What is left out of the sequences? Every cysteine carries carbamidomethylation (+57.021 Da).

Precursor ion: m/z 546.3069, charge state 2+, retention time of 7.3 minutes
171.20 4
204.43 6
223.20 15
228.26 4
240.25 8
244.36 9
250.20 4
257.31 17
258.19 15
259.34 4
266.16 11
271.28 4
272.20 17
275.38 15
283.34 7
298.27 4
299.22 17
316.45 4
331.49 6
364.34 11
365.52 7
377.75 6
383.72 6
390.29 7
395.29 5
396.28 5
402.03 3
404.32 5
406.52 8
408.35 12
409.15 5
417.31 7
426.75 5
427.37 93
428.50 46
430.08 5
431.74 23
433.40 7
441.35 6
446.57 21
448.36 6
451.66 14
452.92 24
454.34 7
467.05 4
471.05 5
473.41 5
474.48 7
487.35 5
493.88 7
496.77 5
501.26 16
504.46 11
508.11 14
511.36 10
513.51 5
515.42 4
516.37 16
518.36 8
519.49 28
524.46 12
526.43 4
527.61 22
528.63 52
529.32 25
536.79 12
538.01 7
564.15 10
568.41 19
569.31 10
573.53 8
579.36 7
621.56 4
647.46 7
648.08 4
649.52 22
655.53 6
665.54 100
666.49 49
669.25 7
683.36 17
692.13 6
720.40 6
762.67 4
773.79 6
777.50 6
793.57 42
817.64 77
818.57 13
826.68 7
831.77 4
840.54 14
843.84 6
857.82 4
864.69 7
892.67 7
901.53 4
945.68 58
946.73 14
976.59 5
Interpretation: RAAQPPPVQQ (fairly high)
Chemical formula: C47H78N16O14 | Mass error: +10.0 ppm | Matched intensity: 40% | Neutral mass: 1090.599 Da | Order not shown by the fragments: R1-A2, P7-V8
Assignments: y2 (275.38); y5 (568.41); y6 (665.54); y7 (793.57); y8 (864.69); b2 (228.26); b3 (299.22); b4 (427.37); b5 (524.46); b6 (621.56); b8 (817.64); b9 (945.68); y2-18 (257.31); y4-17 (454.34); a3 (271.28); y6 13C (666.49); b8 13C (818.57); b9 13C (946.73)

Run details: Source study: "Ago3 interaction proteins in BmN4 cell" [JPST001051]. The sample was sourced from Bombyx mori. The study looks for proteins that co-immunoprecipitate with the PIWI protein Ago3 in silkworm BmN4 cells, to find a Vasa-like helicase acting in piRNA ping-pong amplification. Lysates prepared with or without 1 mM EDTA were immunoprecipitated with anti-Ago3 antibody and the bound proteins were identified by mass spectrometry. Sample conditions: strain: BmN4; material: cell lysate; extract: anti-Ago3 immunoprecipitate. Protease for the digest: trypsin. Spectra from LTQ Orbitrap Velos, fragmentation method CID. Expect fragment mass errors of up to 0.5 m/z.